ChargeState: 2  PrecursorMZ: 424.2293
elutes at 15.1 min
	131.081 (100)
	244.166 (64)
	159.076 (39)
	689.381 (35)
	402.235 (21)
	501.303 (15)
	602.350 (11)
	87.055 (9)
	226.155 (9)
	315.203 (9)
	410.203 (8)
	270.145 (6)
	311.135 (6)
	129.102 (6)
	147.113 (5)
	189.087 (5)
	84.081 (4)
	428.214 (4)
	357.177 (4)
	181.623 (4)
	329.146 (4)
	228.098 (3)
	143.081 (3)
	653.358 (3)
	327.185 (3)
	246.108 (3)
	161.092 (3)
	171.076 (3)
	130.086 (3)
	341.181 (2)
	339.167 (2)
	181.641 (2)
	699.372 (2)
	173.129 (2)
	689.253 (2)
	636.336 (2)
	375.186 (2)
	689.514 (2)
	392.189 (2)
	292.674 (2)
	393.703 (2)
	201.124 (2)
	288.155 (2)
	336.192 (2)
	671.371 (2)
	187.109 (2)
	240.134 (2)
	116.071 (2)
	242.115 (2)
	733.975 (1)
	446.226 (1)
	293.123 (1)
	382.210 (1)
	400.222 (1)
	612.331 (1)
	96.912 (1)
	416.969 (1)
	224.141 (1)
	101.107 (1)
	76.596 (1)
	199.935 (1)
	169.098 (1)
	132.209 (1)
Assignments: {"84.081": "imm(K-NH3)", "101.107": "imm(K)", "129.102": "y1-H2O", "130.086": "y1-NH3", "131.081": "a2", "147.113": "y1", "159.076": "b2", "161.092": "ST-CO internal", "169.098": "AP internal", "171.076": "ST-H2O internal", "173.129": "TV-CO internal", "187.109": "VS internal", "189.087": "ST internal", "201.124": "TV internal", "226.155": "y2-H2O", "228.098": "b3-H2O", "244.166": "y2", "246.108": "b3", "270.145": "STV-H2O internal", "288.155": "STV internal", "292.674": "y6-H2O 2+", "315.203": "y3", "329.146": "b4-H2O", "336.192": "y7-H2O 2+", "375.186": "STVS internal", "402.235": "y4", "428.214": "b5-H2O", "446.226": "b5", "501.303": "y5", "602.350": "y6", "671.371": "y7-H2O", "689.381": "y7"}
Best match: SASTVSAPK (confidence 0.99)
Modified residues: none; Elemental formula: C35H62N10O14; Precursor error: -0.8 ppm; Explained intensity: 83%; Bonds covered: 7 of 8; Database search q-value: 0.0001; Measured neutral mass: 846.444 Da; Termini: one end was not made by the enzyme; Residues whose order the peaks leave open: S1-A2

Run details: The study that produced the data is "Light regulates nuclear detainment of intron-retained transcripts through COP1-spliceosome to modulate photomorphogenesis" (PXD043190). The material is from Arabidopsis thaliana. Sample details: genotype: DCS1 overexpression (YFP tag); treatment: immunoprecipitation bait DCS1 (YFP tag). Proteolytic enzyme: trypsin. The fragmentation method was HCD, and the measurements were made on Orbitrap Fusion.